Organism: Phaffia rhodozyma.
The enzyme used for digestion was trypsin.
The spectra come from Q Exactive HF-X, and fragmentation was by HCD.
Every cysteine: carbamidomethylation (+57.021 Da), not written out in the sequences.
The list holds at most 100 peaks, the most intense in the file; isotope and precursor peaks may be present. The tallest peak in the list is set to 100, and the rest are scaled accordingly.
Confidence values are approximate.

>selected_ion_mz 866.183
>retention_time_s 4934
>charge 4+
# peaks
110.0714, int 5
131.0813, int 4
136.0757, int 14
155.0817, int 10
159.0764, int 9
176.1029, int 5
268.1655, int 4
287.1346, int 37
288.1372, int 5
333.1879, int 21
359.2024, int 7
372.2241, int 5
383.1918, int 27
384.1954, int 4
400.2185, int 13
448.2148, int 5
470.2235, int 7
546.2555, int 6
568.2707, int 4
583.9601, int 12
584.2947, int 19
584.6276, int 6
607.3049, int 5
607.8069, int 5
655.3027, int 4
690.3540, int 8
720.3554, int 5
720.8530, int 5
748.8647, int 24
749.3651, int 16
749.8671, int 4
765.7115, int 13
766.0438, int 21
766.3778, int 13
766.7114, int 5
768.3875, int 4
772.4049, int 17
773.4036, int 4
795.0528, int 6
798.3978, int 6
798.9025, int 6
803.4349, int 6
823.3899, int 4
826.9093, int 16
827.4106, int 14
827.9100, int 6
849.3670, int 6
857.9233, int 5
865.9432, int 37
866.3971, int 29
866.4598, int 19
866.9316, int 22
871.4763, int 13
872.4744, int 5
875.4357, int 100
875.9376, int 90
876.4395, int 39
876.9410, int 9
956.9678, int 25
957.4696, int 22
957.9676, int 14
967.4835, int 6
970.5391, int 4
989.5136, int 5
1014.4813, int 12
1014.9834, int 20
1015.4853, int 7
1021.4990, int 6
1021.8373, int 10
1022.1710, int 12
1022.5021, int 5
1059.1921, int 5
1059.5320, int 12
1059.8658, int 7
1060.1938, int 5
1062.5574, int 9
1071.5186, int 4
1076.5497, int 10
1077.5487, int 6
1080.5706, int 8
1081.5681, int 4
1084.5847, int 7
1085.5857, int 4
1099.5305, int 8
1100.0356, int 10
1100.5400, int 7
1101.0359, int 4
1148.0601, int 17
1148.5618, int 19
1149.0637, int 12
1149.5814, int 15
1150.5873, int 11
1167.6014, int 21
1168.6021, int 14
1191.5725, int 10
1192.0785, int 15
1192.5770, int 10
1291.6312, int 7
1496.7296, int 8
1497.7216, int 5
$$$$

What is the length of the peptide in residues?
Number of residues: 31.

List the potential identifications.
TGQIIETHSISPGLDYPGVGPEHSWLK(gg)DTGR [firm, 99%]

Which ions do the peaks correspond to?
110.0714  H immonium
131.0813  a2
136.0757  Y immonium
155.0817  int(PG)
159.0764  b2
268.1655  int(PGL)
287.1346  b3
288.1372  b3 M+1
333.1879  y3
372.2241  a4
383.1918  b4-NH3
384.1954  b4-NH3 M+1
400.2185  b4
448.2148  y4
546.2555  int(PGLDY)
583.9601  y15+++
584.2947  b11++
607.3049  y9++
607.8069  y9++ M+1
690.3540  y5
720.3554  y11++
720.8530  y11++ M+1
748.8647  y12++
749.3651  y12++ M+1
749.8671  y12++ M+2
765.7115  y20+++
766.0438  y20+++ M+1
766.3778  y20+++ M+2
766.7114  y20+++ M+3
798.3978  y13++
798.9025  y13++ M+1
803.4349  y6
826.9093  y14++
827.4106  y14++ M+1
827.9100  y14++ M+2
875.4357  y15++
875.9376  y15++ M+1
876.4395  y15++ M+2
876.9410  y15++ M+3
956.9678  y16++
957.4696  y16++ M+1
957.9676  y16++ M+2
967.4835  b9
989.5136  y7
1014.4813  y17++
1014.9834  y17++ M+1
1015.4853  y17++ M+2
1021.4990  y27+++
1021.8373  y27+++ M+1
1022.1710  y27+++ M+2
1022.5021  y27+++ M+3
1059.1921  y28+++
1059.5320  y8-NH3
1062.5574  b10-H2O
1076.5497  y8
1077.5487  y8 M+1
1080.5706  b10
1081.5681  b10 M+1
1099.5305  y19++
1100.0356  y19++ M+1
1100.5400  y19++ M+2
1101.0359  y19++ M+3
1148.0601  y20++
1148.5618  y20++ M+1
1149.0637  y20++ M+2
1149.5814  b11-H2O
1150.5873  b11-H2O M+1
1167.6014  b11
1168.6021  b11 M+1
1191.5725  y21++
1192.0785  y21++ M+1
1192.5770  y21++ M+2
1291.6312  y23++
1496.7296  y12
1497.7216  y12 M+1

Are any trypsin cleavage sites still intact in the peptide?
None present.

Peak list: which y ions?
y3, y4, y5, y6, y7, y8, y9, y11, y12, y13, y14, y15, y16, y17, y19, y20, y21, y23, y27 and y28.

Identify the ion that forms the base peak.
The peak at m/z 875.4357 is y15++: the last 15 residues (PGVGPEHSWLKDTGR), charge 2+.

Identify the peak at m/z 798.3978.
That's y13++ at m/z 798.3978, in other words the last 13 residues (VGPEHSWLKDTGR), charge 2+.